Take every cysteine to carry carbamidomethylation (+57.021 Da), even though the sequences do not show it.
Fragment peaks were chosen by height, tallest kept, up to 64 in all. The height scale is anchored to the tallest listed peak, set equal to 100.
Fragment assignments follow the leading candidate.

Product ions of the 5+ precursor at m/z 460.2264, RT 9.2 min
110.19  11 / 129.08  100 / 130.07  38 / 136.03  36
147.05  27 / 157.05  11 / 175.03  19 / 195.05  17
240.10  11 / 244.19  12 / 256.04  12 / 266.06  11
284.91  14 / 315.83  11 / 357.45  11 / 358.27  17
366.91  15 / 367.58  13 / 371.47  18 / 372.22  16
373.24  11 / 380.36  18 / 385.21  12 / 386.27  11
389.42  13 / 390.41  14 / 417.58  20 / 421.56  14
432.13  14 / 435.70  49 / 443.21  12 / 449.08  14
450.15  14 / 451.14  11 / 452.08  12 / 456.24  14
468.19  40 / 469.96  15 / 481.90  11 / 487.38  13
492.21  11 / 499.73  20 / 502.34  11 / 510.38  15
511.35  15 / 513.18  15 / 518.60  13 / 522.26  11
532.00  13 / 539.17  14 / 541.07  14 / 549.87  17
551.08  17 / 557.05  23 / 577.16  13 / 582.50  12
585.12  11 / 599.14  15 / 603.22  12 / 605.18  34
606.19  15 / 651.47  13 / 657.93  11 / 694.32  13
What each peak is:
a1 or y1-H2O: 129.08
y1: 147.05
b2: 256.04
b7^2+: 435.70
b4: 468.19
b9^2+: 549.87
y5 or y10^2+: 557.05
b5: 605.18
b5 M+1: 606.19
y12^2+: 657.93
y6: 694.32
Ranking:
  RVPDHHQLDSDTTTHSHSVK - 99%
Modified residues: none
Chemical formula: C95H149N33O34
Monoisotopic mass: 2296.0945 Da
Precursor error: +0.5 ppm
Share of listed intensity explained: 31%
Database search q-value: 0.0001
Protein match: Toutatis, isoform E (tou, A8DYA3)
Protein's organism: Drosophila melanogaster
Measured neutral mass: 2296.096 Da

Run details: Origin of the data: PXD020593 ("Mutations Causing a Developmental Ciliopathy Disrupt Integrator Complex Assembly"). Species in the dataset: Drosophila melanogaster and Homo sapiens. Nuclear extracts, anti-FLAG agarose immunoprecipitation, S-Trap digestion with trypsin; nanoLC-MS/MS on C18 PepMap column, Orbitrap Fusion, positive mode top-speed DDA with ion-trap CID MS/MS, label free. Sample details: strain: S2. Proteolysis was carried out with trypsin. Run on Orbitrap Fusion. Fragment tolerance: 0.5 m/z.